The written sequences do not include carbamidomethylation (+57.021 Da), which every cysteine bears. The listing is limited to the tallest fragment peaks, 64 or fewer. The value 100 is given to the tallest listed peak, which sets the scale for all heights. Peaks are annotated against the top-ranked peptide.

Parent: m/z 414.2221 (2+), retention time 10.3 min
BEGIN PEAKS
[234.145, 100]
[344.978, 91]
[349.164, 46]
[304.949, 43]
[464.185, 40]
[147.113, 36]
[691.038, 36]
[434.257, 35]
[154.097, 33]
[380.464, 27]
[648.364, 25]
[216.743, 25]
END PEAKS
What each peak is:
147.113	y1
234.145	y2
434.257	y4
464.185	b5-NH3
Top hit: QAGHSLSK
Confidence in the match: good, 90%
Other contenders: n/a
PTMs: none; Formula: C34H58N12O12; Theoretical neutral mass: 826.4297 Da; Precursor mass error: -0.1 ppm; Share of listed intensity explained: 39%; Bond coverage: 3 of 7; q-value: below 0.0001; Protein match: Transaldolase (tal, P9WG33); Taxon: Mycobacterium tuberculosis

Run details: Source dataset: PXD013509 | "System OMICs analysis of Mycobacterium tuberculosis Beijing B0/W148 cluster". In terms of species, the sample is from Mycobacterium tuberculosis. Sample details: material: cells; medium: Middlebrook 7H9 with OADC; extract: whole-cell lysate, in-gel trypsin digest. The digesting enzyme was trypsin. Measured on Q Exactive.